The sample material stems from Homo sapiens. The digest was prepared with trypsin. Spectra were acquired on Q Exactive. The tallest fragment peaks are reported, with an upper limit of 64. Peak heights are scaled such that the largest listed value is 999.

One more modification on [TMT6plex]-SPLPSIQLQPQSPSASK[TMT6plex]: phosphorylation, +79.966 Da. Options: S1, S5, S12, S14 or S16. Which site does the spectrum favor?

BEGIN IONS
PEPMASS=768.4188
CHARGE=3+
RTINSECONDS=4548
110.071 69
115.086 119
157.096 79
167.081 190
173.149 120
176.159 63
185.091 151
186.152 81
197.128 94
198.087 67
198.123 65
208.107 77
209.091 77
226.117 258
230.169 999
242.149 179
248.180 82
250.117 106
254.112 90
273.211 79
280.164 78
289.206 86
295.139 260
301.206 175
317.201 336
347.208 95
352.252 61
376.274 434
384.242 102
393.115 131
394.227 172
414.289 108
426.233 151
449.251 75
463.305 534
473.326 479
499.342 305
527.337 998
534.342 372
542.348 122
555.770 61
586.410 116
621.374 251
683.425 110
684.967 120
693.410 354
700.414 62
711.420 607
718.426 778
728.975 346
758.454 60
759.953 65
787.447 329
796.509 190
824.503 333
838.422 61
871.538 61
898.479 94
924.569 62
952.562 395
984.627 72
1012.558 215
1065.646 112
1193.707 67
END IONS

The site is S12, that is, [TMT6plex]-SPLPSIQLQPQS[Phospho]PSASK[TMT6plex]. Supporting ion data: y_4 at 621.374 and y_5 at 718.426. Fit: S12, not S14. Localization to S12 is in line with y_2 at 463.305, y_3 at 534.342 and y_5 at 718.426; localization to S16 is not. With the modification on S12 there is a fit to b_5 at 711.420, b_6 at 824.503 and b_7 at 952.562; with it on S5 there is not.

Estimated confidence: confident, 99%
Labelled peaks: 230.169 -> whole tag | 527.337 -> b_3 | 718.426 -> y_5 | 711.420 -> b_5 | 463.305 -> y_2 | 376.274 -> y_1 | 952.562 -> b_7 | 534.342 -> y_3 | 693.410 -> b_5-H2O | 317.201 -> b_1 | 824.503 -> b_6 | 787.447 -> y_6-H3PO4 | 499.342 -> a_3 | 226.117 -> int(QP) | 621.374 -> y_4 | 1012.558 -> y_8-H3PO4 | 167.081 -> int(PS-H2O) | 796.509 -> a_6 | 242.149 -> int(IQ) | 394.227 -> y_6-H3PO4++ | 185.091 -> int(PS) | 426.233 -> int(PSIQ) | 393.115 -> int(PQS[Phospho]) | 1065.646 -> b_8 | 683.425 -> a_5 | 289.206 -> a_1 | 157.096 -> int(PS-CO) | 1193.707 -> b_9 | 198.123 -> int(QP-CO) | 924.569 -> a_7 | 700.414 -> y_5-H2O | 555.770 -> y_8++